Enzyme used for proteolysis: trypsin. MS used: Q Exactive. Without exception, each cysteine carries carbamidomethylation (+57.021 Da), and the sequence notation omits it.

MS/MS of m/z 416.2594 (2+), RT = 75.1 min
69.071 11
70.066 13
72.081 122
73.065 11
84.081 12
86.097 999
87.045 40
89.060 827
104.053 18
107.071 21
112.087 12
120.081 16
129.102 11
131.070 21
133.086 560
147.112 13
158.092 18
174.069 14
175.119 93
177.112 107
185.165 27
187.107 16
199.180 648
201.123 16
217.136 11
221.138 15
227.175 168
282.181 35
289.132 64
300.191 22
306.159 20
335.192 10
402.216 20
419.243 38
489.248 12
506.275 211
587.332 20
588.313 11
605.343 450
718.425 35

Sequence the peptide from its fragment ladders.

The neutral mass is 830.504 Da for the 2+ precursor at m/z 416.2594.

y series, reading in from the C-terminus, initial value water plus a proton (19.018):
y1 175.119: +156.101 = R
y2 306.159: +131.040 = M
y3 419.243: +113.084 = L/I
y4 506.275: +87.032 = S
y5 605.343: +99.068 = V
y6 718.425: +113.082 = L/I
From the last y ion to the whole peptide (MH+): 113.09 = L/I

LIVSLMR matches; calculated mass 830.505 Da. Caveat: nothing in these steps tells L from I.

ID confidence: 98%
Assignments: 72.08 imm V | 86.10 imm L/I | 104.05 imm M | 112.09 imm R-17 | 158.09 y1-17 | 175.12 y1 | 187.11 VS internal | 199.18 a2 | 201.12 SL internal | 227.18 b2 | 282.18 IVS-18 internal | 289.13 y2-17 | 300.19 IVS internal | 306.16 y2 | 402.22 y3-17 | 419.24 y3 | 489.25 y4-17 | 506.28 y4 | 587.33 y5-18 | 588.31 y5-17 | 605.34 y5 | 718.43 y6